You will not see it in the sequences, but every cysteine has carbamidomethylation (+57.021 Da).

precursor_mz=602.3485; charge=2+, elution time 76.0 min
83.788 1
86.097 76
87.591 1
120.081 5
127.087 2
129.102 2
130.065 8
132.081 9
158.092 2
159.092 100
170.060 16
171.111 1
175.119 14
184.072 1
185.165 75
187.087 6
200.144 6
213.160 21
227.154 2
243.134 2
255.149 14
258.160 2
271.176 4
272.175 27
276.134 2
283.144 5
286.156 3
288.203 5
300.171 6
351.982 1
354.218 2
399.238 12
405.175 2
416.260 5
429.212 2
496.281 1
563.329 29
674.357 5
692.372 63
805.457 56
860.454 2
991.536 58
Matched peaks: 86.10: imm. L/I, 120.08: imm. F, 158.09: y_1-NH3, 159.09: imm. W, 175.12: y_1, 185.17: a_2, 213.16: b_2, 243.13: internal-LE, 258.16: internal-VW-CO, 271.18: y_2-NH3, 272.18: internal-WL-CO, 276.13: internal-FQ, 286.16: internal-VW, 288.20: y_2, 300.17: internal-WL, 399.24: b_3, 405.18: internal-EFQ, 416.26: y_3, 429.21: internal-WLE, 563.33: y_4, 674.36: y_5-H2O, 692.37: y_5, 805.46: y_6, 991.54: y_7
Best match: LVWLEFQIR (confident, 99%)
Molecular formula: C59H90N14O13
Calculated mass: 1202.6812 Da
Error: +1.1 ppm
Intensity explained: 88%
Bonds covered: 7 of 8
Observed mass: 1202.682 Da

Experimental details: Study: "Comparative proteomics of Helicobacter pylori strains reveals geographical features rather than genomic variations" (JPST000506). Recorded for this sample: organism: Helicobacter pylori. The proteins were cleaved with trypsin.